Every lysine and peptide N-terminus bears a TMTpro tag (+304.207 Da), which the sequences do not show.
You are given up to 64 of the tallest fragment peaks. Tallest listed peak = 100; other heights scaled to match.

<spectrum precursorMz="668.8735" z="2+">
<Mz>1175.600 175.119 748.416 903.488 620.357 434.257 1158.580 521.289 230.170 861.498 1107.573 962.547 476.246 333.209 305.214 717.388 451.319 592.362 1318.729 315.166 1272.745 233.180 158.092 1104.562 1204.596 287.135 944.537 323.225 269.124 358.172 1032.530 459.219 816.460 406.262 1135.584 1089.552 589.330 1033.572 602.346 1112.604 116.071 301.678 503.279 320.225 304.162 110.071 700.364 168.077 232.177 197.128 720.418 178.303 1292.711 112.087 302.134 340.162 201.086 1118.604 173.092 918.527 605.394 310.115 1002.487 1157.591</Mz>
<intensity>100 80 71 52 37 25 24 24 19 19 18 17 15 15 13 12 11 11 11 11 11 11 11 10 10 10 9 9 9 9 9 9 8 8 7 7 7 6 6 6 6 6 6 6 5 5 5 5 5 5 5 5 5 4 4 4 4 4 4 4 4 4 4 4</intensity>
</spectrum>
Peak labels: y(1) +R (175.119), y(2) +E (304.162), y(4) +TA (476.246), y(5) +I (589.330), y(6) +Q (717.388), y(7) +V (816.460), y(8) +S (903.488), b(1) +E (434.257), b(2) +S (521.289), b(3) +V (620.357), b(4) +Q (748.416), b(5) +I (861.498), b(6) +T (962.547), y(1)-NH3 (158.092), y(2)-NH3 (287.135), y(3)-NH3 (358.172), y(4)-NH3 (459.219), y(6)-NH3 (700.364), b(2)-H2O (503.279), b(3)-H2O (602.346), b(6)-H2O (944.537), a(1) (406.262), a(3) (592.362), a(4) (720.418), int(TA) (173.092), int(AE) (201.086), int(TAE) (302.134), int(SVQ) (315.166), R-NH3 immonium (112.087), whole tag (305.214)
Proposed peptide: ESVQITAER (99%)
Modifications: only the fixed ones
Calculated mass: 1335.7319 Da
Intensity explained: 58%
Cleavages seen: 8 of 8
Protein: ELKS/Rab6-interacting/CAST family member 1 (Erc1, Q99MI1)
Protein's organism: Mus musculus
Order not fixed by the main ion series: none

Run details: Taxonomy: Mus musculus. Recorded for this sample: strain: C57BL/6J; genotype: wild type; mixed in run: ages 6, 15, 24 and 30 months. The sample was digested using trypsin. Run on Orbitrap Fusion Lumos.